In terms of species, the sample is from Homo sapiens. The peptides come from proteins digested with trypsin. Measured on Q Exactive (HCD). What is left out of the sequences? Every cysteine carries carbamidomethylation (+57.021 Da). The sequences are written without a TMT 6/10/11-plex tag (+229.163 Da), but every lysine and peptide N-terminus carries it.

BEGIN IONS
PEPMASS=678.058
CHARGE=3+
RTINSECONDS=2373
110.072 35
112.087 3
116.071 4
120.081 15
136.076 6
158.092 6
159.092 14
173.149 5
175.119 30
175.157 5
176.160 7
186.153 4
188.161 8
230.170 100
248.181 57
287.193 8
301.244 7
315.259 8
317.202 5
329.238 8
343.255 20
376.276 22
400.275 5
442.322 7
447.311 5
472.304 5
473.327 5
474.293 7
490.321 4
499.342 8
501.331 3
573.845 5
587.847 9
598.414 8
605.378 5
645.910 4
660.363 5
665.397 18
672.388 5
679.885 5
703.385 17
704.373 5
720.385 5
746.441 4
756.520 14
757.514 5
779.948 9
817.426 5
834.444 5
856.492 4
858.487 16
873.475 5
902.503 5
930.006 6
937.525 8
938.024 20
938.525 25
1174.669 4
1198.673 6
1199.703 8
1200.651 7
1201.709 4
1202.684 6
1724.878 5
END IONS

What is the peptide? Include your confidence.
GLTSDNKPSLSWLR
Match confidence: 99%

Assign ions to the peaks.
230.17 whole tag; 175.12 y1; 665.40 y9^2; 703.39 b5; 858.49 y7; 159.09 immonium W; 779.95 b11^2; 587.85 b7^2; 287.19 b1; 158.09 y1-NH3; 679.89 b9^2; 473.33 a3; 672.39 parent-NH3^3; 400.28 b2; 817.43 b6; 112.09 immonium R-NH3